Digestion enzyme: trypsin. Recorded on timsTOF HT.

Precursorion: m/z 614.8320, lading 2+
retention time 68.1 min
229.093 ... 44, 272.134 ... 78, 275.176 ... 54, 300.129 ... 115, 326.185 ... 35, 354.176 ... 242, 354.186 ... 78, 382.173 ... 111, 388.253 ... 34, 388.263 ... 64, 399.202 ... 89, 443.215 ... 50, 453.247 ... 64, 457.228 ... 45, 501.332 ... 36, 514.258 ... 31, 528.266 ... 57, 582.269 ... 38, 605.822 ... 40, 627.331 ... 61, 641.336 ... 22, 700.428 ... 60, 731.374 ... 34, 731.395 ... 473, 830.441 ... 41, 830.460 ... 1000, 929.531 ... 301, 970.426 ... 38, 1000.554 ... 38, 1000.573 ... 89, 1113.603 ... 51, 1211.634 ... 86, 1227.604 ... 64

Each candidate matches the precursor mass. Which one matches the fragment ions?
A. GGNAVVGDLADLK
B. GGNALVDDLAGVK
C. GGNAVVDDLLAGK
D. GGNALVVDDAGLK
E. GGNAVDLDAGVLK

GGNAVVDDLLAGK, listed as C.

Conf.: 99%
Matched peaks: b3 (229.093), a4 (272.134), y3 (275.176), b4 (300.129), b5-NH3 (382.173), y4 (388.253), b5 (399.202), internal VDDL (443.215), internal DDLL (457.228), y5 (501.332), parent-H2O++ (605.822), y7 (731.395), y8 (830.460), y9 (929.531), y10 (1000.573)